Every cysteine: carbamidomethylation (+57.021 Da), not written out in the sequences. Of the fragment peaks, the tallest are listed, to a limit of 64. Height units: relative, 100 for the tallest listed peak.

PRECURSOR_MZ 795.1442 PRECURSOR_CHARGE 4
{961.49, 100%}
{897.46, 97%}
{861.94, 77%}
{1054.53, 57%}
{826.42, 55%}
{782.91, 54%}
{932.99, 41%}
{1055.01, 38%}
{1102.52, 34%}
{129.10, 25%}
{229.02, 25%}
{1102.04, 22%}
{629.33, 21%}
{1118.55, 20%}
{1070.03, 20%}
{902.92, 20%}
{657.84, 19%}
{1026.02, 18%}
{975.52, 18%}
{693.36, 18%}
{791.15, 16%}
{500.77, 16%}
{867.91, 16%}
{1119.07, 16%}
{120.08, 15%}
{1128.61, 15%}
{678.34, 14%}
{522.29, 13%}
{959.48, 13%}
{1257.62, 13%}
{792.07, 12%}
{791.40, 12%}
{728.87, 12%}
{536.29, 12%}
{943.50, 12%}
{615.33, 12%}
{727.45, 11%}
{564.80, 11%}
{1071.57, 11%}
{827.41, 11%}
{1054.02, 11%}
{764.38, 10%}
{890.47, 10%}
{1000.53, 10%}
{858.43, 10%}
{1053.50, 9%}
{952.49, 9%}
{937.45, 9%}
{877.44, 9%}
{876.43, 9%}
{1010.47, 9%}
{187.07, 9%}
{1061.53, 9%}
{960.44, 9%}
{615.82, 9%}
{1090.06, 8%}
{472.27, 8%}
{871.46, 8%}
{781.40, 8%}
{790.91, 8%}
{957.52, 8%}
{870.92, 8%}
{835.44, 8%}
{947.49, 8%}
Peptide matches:
- KYSIGEPTVPSTLAEEFTYNPFM(ox)RVRE | weak
Precursor neutral mass: 3176.548 Da
Peak annotations:
| m/z | ion |
|---|---|
| 902.92 | y14++ |
| 959.48 | y15++ +L |
| 1053.50 | y17++ +ST |
| 1102.04 | y18++ +P |
| 678.34 | b6 |
| 876.43 | b8 +PT |
| 975.52 | b9 +V |
| 835.44 | y6-H2O |
| 870.92 | y14-CH4SO++ |
| 1070.03 | y18-CH4SO++ |
| 858.43 | b8-H2O |
| 957.52 | b9-H2O |
| 120.08 | F immonium |
| 877.44 | b8 13C |

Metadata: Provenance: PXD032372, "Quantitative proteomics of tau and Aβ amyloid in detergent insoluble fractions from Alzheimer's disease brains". The sample was prepared from Homo sapiens. Conditions of this sample: material: frontal cortex; clinical group: Alzheimer's disease. The peptides result from digestion with Lys-N. Measured on Orbitrap Eclipse (HCD).